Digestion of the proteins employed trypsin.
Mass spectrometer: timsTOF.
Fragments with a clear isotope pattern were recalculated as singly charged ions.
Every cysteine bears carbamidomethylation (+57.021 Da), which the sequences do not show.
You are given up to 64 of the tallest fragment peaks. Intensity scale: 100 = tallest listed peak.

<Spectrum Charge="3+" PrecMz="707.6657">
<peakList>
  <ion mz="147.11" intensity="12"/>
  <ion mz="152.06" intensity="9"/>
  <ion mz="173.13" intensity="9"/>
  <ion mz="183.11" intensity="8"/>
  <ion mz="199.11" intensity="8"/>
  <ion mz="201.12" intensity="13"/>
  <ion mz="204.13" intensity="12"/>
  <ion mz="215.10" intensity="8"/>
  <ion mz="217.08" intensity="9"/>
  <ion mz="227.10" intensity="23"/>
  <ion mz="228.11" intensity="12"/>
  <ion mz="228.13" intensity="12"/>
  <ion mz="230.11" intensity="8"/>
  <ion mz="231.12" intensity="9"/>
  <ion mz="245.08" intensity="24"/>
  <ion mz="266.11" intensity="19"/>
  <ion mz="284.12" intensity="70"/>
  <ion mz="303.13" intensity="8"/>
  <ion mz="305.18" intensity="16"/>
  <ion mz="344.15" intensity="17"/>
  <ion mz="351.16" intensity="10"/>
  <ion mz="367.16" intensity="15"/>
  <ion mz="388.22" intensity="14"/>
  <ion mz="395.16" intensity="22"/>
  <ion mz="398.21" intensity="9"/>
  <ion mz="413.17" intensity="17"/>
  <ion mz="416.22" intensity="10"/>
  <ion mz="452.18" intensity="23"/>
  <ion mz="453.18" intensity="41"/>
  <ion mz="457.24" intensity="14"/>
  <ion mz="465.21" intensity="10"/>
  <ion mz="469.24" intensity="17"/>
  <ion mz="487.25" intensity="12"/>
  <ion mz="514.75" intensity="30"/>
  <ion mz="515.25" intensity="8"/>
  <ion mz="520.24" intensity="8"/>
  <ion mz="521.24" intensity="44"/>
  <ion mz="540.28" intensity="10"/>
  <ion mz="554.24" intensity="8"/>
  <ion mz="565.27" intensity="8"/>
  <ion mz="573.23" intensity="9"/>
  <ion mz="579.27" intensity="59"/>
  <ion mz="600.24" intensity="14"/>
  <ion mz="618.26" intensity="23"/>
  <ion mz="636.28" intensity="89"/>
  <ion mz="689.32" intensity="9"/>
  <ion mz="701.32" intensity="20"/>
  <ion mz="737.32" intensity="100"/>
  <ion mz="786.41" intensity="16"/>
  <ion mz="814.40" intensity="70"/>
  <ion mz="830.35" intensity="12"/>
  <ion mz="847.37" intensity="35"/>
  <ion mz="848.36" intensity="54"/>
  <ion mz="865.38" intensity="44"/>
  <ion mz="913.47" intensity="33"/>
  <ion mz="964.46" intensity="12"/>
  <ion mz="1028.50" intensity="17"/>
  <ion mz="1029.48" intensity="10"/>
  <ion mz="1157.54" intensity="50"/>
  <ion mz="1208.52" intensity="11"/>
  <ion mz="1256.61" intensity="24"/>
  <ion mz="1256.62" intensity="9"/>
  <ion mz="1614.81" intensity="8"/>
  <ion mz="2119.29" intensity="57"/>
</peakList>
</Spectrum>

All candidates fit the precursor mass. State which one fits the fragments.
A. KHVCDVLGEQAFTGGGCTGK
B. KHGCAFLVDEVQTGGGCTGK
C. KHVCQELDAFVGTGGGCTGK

B. How many b and y ions does each candidate match? 6 for A, 19 for B and 6 for C.

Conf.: 0.99
Peak annotations:
- y1, 147.11
- y2, 204.13
- int(VD), 215.10
- int(DE-CO), 217.08
- int(VQ), 228.13
- int(QT), 230.11
- int(DE), 245.08
- y3, 305.18
- int(VDE), 344.15
- b6(2+), 351.16
- b8(2+), 457.24
- y4, 465.21
- b9(2+), 514.75
- b10(2+), 579.27
- y7-H2O, 618.26
- y7, 636.28
- b6, 701.32
- y8, 737.32
- a7, 786.41
- b7, 814.40
- y9-H2O, 847.37
- y9-NH3, 848.36
- y9, 865.38
- b8, 913.47
- y10, 964.46
- b9, 1028.50
- b10, 1157.54
- y12, 1208.52
- b11, 1256.61